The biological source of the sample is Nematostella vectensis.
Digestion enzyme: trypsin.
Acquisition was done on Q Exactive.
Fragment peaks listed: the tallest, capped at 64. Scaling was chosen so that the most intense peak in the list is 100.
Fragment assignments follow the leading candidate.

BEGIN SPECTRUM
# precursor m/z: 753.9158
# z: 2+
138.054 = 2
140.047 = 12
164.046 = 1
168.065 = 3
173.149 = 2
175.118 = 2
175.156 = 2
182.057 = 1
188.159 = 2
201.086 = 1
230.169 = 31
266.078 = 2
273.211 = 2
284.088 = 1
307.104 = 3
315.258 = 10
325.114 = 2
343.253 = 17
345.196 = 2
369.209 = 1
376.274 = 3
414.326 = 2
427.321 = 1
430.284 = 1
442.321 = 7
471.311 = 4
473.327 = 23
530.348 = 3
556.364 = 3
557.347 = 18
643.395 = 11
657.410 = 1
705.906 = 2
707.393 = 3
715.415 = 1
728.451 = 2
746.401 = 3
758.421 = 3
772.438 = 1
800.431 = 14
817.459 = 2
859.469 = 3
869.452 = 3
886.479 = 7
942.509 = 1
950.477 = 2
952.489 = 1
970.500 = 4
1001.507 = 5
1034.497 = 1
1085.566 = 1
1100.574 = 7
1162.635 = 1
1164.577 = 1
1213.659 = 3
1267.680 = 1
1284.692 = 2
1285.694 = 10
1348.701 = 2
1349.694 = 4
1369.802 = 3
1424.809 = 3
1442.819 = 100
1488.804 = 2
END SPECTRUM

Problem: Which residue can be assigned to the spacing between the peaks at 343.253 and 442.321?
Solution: The step is 99.068; valine (V) has residue mass 99.068 and matches it.

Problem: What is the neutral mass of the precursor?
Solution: 1505.817 Da, from (m/z − 1.00728) × 2.

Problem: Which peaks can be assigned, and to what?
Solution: 376.274 is y1; 473.327 is y2; 707.393 is y4; 950.477 is y6; 1164.577 is y8; 343.253 is b1; 442.321 is b2; 557.347 is b3; 800.431 is b5; 1034.497 is b7; 556.364 is y3-CH4SO; 643.395 is y4-CH4SO; 345.196 is y4-H2O 2+; 758.421 is y5-CH4SO; 886.479 is y6-CH4SO; 1001.507 is y7-CH4SO; 1100.574 is y8-CH4SO; 869.452 is b6-H2O; 970.500 is b7-CH4SO; 315.258 is a1; 414.326 is a2; 772.438 is a5; 230.169 is whole tag

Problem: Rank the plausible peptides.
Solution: [+229.1629]-IVDQDSM[+15.9949]PK[+229.1629] 99%

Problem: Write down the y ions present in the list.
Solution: y1, y2, y4, y6 and y8.

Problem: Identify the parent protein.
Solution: RNA helicase (NEMVEDRAFT_v1g235676, A7SM49), residues 372 to 380 (not unique: other genes encoding it, 1).